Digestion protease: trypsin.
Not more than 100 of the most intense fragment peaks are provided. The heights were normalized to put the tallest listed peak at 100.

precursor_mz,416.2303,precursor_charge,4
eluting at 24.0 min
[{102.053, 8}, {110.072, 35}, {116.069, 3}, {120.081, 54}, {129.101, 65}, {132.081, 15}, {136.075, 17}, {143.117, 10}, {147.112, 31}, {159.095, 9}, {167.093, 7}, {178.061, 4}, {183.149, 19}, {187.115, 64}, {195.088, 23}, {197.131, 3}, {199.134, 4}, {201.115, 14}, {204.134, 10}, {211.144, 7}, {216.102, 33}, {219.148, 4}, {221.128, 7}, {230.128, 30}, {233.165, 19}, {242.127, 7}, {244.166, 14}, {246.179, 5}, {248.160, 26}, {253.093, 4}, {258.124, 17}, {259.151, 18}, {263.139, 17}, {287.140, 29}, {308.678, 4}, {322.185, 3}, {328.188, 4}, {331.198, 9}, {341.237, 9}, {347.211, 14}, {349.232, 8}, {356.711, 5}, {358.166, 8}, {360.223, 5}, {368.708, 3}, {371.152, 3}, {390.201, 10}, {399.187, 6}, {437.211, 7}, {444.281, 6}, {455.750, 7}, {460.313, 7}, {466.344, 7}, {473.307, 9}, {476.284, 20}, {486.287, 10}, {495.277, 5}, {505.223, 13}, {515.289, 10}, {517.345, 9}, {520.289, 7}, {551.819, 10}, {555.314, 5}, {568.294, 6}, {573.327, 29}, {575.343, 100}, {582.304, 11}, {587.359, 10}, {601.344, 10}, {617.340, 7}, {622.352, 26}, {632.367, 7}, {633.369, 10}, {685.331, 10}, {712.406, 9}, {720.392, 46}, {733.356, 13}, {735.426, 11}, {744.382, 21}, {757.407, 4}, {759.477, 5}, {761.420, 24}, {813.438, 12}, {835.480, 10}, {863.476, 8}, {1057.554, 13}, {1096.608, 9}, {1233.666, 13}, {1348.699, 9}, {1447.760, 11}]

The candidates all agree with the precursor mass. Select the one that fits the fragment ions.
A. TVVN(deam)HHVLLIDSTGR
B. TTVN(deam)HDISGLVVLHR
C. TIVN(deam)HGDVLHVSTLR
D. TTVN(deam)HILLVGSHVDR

(C)

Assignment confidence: 95%
Peak assignments:
575.343 y_5
110.072 imm. H
230.128 y_4-NH3^2
744.382 b_14^2
476.284 y_4
1233.666 y_11
1447.760 y_13
1096.608 y_10
1348.699 y_12
712.406 y_6
617.340 y_11^2
520.289 y_9^2
356.711 y_6^2
328.188 internal-IVN(deam)
197.131 b_2-H2O